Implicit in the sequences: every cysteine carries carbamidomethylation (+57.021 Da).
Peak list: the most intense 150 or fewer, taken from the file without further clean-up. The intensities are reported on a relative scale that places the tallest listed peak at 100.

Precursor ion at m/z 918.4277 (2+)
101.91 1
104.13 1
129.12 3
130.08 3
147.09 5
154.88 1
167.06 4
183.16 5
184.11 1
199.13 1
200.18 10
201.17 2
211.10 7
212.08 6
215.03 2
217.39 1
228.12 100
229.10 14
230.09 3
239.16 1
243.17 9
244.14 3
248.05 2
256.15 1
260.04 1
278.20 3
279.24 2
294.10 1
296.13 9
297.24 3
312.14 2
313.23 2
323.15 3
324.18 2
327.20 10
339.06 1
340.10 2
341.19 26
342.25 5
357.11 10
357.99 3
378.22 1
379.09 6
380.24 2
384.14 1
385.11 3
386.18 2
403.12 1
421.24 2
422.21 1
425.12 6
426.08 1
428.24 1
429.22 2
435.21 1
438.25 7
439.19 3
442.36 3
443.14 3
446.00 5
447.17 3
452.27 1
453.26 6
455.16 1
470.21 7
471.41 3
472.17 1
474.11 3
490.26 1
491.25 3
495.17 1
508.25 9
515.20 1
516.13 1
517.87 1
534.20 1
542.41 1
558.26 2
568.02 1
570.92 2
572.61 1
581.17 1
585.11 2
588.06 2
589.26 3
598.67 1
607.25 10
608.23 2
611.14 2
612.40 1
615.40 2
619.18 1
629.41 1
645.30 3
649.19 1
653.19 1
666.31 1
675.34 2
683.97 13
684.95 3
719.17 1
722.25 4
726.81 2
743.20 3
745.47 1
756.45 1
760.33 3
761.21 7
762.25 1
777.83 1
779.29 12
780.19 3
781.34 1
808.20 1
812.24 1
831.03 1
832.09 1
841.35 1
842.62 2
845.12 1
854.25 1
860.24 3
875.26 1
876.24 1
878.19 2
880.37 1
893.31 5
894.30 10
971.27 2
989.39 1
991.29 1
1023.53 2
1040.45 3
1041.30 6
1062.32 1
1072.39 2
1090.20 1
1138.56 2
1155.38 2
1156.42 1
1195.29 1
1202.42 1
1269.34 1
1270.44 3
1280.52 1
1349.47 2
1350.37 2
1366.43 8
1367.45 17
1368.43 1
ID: LNIEPNDFNGDVETMK 99%
Mods: none; Chemical formula: C78H122N20O29S; Calculated mass: 1834.8407 Da; Matched intensity: 45%; Cleavages seen: 10 of 15; Protein match: Uncharacterized protein (SPN3US_0029, G5DEC2); Organism: Salmonella phage; Measured neutral mass: 1834.841 Da; Order not shown by the fragments: L1-N2, P5-F8, N9-G10
Fragment assignments: {"147.09": "y1+", "278.20": "y2+", "379.09": "y3+", "508.25": "y4+", "607.25": "y5+", "722.25": "y6+", "893.31": "y8+", "683.97": "y12++", "228.12": "b2+", "341.19": "b3+", "470.21": "b4+", "129.12": "y1-H2O+", "130.08": "y1-NH3+", "491.25": "y4-NH3+", "589.26": "y5-H2O+", "761.21": "y7-H2O+", "1349.47": "y12-NH3+", "211.10": "b2-NH3+", "323.15": "b3-H2O+", "453.26": "b4-NH3+", "200.18": "a2+", "313.23": "a3+", "779.29": "y7+ or b7-NH3+", "608.23": "y5+ M+1", "1350.37": "y12-NH3+ M+1"}

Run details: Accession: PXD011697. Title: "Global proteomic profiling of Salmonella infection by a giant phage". The sample under study is from Salmonella phage SPN3US. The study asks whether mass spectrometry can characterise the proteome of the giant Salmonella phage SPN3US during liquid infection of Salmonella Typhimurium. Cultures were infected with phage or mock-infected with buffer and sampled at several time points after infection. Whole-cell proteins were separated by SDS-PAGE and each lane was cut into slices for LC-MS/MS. The digest was prepared with trypsin. Which instrument? Orbitrap Fusion Lumos. Expect fragment mass errors of up to 0.5 m/z.